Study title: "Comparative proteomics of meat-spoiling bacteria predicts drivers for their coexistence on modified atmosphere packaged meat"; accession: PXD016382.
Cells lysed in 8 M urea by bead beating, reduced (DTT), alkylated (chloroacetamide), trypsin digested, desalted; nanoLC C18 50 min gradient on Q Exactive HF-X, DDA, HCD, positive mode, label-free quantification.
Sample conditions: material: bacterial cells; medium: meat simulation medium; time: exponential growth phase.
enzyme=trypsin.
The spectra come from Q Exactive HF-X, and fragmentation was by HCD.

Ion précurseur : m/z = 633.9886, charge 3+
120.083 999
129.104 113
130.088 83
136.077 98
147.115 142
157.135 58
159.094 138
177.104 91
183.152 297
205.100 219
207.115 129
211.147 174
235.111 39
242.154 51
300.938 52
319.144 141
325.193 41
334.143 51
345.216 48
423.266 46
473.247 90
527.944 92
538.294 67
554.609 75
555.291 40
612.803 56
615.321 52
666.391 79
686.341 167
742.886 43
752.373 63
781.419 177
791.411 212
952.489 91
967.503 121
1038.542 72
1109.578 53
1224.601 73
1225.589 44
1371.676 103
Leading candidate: FGNPIFDAAWN[Deamidated]KDYIK (very high)
Molecular formula: C91H126N20O25 | Monoisotopic mass: 1898.9203 Da | Mass error: +12.4 ppm | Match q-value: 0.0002 | Precursor neutral mass: 1898.944 Da | Stretches of unproven order: F1-G2, Y14-I15
Peak annotations:
120.083 999 (imm(F))
129.104 113 (y1-H2O)
130.088 83 (y1-NH3)
136.077 98 (imm(Y))
147.115 142 (y1)
157.135 58 (n/a)
159.094 138 (imm(W))
177.104 91 (a2)
183.152 297 (internal-PI-CO)
205.100 219 (b2)
207.115 129 (n/a)
211.147 174 (internal-PI)
235.111 39 (n/a)
242.154 51 (n/a)
300.938 52 (n/a)
319.144 141 (b3)
325.193 41 (internal-NPI)
334.143 51 (internal-FDA)
345.216 48 (n/a)
423.266 46 (y3)
473.247 90 (internal-PIFD)
527.944 92 (y13+++)
538.294 67 (y4)
554.609 75 (n/a)
555.291 40 (y9++)
612.803 56 (y10++)
615.321 52 (internal-PIFDAA)
666.391 79 (y5)
686.341 167 (y11++)
742.886 43 (y12++)
752.373 63 (n/a)
781.419 177 (y6)
791.411 212 (y13++)
952.489 91 (n/a)
967.503 121 (y7)
1038.542 72 (y8)
1109.578 53 (y9)
1224.601 73 (y10)
1225.589 44 (n/a)
1371.676 103 (y11)